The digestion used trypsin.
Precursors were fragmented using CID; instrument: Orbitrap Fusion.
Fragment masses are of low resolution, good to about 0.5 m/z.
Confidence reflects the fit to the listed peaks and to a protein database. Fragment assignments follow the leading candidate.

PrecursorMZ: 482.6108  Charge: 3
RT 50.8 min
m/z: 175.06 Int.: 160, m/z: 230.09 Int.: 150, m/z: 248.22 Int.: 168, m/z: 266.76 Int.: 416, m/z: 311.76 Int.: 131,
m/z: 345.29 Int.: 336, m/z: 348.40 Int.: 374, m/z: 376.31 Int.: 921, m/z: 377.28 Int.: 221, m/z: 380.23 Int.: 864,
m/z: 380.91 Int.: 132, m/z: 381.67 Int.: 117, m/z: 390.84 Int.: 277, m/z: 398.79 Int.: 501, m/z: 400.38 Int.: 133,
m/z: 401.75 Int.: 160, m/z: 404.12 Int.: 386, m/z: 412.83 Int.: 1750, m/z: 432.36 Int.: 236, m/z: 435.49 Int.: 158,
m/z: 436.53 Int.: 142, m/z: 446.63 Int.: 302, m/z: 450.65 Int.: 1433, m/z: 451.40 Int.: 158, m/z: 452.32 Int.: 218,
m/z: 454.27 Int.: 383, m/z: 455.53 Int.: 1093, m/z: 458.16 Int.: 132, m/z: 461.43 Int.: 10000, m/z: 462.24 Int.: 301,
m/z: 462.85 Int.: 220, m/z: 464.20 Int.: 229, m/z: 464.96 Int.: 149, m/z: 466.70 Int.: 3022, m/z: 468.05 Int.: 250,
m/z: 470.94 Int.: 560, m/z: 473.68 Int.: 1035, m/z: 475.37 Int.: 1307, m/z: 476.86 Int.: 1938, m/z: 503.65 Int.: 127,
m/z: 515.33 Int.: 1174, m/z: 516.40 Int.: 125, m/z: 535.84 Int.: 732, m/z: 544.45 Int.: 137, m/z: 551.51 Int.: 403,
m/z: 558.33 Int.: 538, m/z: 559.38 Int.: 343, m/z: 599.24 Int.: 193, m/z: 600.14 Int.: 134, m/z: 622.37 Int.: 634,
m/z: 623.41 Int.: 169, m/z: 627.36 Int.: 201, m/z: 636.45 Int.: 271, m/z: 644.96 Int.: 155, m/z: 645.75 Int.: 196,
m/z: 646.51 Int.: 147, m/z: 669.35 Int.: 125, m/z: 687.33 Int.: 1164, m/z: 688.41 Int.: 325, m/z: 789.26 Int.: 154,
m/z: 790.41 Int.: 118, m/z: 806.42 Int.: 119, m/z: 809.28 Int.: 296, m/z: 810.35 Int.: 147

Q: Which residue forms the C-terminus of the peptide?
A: K = lysine.

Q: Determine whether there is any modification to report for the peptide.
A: Yes. What should be reported: a TMT 6/10/11-plex tag on the N-terminus, oxidation on M6 and a TMT 6/10/11-plex tag on K8.

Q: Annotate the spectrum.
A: b1 = 345.29; y1 = 376.31; y1 iso1 = 377.28; y4(2+) = 380.23; b5(2+) = 412.83; y2 = 475.37; prec-18(3+) = 476.86; b7(2+) = 535.84; y7(2+) = 551.51; y3 = 622.37; y3 iso1 = 623.41; b4 = 687.33; b4 iso1 = 688.41

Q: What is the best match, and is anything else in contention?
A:
1. [+229.1629]-DLTQHM[+15.9949]VK[+229.1629] - high

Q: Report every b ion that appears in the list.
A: b1, b4, b5 and b7.

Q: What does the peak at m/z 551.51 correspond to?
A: m/z 551.51 is assigned as y7(2+), that is, the last 7 residues (LTQHMVK), charge 2+.

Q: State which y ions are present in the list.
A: y1, y2, y3, y4 and y7.